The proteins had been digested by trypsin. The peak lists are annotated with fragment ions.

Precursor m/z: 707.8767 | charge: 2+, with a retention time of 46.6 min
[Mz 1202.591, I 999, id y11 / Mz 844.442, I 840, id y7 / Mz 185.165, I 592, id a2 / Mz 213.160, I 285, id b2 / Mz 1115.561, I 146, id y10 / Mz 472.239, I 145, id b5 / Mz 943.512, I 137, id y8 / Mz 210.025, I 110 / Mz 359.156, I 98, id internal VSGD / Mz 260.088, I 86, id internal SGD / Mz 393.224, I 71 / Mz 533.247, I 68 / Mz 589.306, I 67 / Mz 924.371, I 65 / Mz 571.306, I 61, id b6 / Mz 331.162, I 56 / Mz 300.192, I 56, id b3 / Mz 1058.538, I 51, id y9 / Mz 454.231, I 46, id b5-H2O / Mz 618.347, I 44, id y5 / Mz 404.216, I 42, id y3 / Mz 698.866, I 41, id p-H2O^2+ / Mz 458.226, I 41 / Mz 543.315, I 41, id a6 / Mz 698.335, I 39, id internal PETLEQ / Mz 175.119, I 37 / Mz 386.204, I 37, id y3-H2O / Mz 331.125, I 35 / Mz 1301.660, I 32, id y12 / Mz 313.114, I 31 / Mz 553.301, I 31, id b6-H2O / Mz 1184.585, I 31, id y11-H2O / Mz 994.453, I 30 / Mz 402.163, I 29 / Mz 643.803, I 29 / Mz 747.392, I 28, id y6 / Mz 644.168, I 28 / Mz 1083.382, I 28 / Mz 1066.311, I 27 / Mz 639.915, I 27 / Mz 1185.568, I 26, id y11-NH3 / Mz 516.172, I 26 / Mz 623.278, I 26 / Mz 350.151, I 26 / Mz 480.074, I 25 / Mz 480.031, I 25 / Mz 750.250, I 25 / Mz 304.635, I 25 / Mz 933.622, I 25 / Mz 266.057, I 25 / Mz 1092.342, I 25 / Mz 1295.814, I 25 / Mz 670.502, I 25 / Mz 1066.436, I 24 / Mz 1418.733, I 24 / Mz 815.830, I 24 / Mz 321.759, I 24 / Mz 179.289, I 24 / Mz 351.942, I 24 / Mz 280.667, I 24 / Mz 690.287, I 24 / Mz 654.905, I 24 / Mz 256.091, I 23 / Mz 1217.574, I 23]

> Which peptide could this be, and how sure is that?
IVSGDVPETLEQK (0.99)

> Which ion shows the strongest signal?
Peak at m/z 1202.591, assigned y11: the last 11 residues (SGDVPETLEQK), charge 1+.

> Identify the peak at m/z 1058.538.
m/z: 1058.538 | Ion: y9 | Description: the last 9 residues (DVPETLEQK), charge 1+